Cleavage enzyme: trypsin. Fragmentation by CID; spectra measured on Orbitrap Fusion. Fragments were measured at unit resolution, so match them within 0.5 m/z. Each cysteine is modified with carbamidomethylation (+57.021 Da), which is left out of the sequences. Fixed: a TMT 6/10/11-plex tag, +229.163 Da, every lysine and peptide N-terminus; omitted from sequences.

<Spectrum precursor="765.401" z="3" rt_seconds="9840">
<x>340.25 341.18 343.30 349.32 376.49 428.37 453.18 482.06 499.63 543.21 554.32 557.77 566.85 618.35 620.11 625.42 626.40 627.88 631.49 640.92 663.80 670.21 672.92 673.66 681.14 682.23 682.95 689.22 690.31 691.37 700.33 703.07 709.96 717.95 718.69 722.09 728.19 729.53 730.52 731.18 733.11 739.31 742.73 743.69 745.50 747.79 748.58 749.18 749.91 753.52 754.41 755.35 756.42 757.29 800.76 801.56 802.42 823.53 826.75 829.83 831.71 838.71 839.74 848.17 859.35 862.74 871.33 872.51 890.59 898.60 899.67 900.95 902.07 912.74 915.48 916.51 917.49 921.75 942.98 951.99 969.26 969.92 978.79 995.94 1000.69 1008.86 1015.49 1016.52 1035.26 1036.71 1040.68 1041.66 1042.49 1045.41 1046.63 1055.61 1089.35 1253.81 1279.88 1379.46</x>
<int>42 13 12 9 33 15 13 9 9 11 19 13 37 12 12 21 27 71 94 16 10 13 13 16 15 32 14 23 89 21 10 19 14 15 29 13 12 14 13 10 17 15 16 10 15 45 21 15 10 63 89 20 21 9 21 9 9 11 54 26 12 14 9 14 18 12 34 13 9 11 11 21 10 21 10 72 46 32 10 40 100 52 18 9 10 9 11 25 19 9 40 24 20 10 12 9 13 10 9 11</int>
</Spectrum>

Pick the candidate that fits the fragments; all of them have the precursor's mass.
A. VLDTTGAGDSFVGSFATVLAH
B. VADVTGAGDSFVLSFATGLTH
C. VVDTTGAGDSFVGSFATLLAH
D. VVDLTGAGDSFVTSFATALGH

C fits best. b and y ions matched: 4 for A, 5 for B, 14 for C and 5 for D.

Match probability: 99%
Peaks accounted for: 340.25 (y3 +LAH), 453.18 (y4 +L), 554.32 (y5 +T), 859.35 (y8 +SFA), 916.51 (y9 +G), 1015.49 (y10 +V), 682.95 (y13^2 +DSF), 428.37 (b2 +VV), 543.21 (b3 +D), 745.50 (b5 +TT), 1045.41 (b9), 566.85 (b10^2 +S), 690.31 (b12^2 +FV), 718.69 (b13^2 +G), 871.33 (b16^2 +SFA), 921.75 (b17^2 +T), 626.40 (b4-H2O), 631.49 (b11-H2O^2), 826.75 (b15-H2O^2), 969.26 (b18-H2O^2), 625.42 (y6 or y12^2), 917.49 (y9 M+1)